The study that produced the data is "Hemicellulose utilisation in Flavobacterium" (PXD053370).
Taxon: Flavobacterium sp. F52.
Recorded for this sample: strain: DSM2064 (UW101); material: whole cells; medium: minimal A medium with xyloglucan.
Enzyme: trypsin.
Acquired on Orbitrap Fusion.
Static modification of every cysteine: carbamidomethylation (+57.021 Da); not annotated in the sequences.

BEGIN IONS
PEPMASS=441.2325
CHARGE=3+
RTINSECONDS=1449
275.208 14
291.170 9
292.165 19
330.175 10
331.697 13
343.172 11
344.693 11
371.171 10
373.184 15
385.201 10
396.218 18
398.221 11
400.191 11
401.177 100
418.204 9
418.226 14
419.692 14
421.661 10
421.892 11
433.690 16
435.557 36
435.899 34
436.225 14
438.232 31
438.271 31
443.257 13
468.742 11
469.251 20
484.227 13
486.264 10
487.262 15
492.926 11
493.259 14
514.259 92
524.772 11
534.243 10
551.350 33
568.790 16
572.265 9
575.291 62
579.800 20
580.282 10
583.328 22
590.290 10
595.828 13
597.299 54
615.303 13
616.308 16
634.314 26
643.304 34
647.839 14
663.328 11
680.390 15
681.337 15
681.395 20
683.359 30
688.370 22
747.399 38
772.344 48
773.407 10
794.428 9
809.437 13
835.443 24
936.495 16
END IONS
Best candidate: KGAETFLHFGSK - 99%
PTMs: none
Error: -5.3 ppm
Intensity explained: 29%
Backbone bonds with an ion: 8 of 11
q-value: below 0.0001
Peak annotations: 291.170 = y3; 344.693 = y6++; 418.226 = y7++; 435.557 = prec-NH3+++; 438.232 = y4; 468.742 = y8++; 568.790 = y10++; 575.291 = y5; 597.299 = y11++; 616.308 = b6-H2O; 634.314 = b6; 688.370 = y6; 747.399 = b7; 835.443 = y7; 936.495 = y8